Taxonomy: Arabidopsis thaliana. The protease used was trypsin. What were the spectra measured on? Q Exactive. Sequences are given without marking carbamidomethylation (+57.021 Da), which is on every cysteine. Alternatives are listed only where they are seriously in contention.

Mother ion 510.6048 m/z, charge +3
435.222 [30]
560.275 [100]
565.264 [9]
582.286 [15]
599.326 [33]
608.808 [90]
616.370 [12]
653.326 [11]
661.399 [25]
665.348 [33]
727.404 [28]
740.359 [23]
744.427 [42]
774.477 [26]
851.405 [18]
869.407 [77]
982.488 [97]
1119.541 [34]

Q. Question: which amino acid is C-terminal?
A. That is lysine (K).

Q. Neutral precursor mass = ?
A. The expression (m/z − 1.00728) × 3 evaluates to 1528.793 Da.

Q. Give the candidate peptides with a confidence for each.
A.
- SLLPHIESAFSSNK | 0.99

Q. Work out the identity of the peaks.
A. 560.275 -> y10^2 | 982.488 -> y9 | 608.808 -> y11^2 | 869.407 -> y8 | 1119.541 -> y10 | 665.348 -> y12^2 | 435.222 -> y4 | 661.399 -> b6 | 740.359 -> y7 | 851.405 -> y8-H2O | 582.286 -> y5 | 653.326 -> y6 | 565.264 -> y5-NH3

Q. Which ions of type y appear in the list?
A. y4, y5, y6, y7, y8, y9, y10, y11 and y12.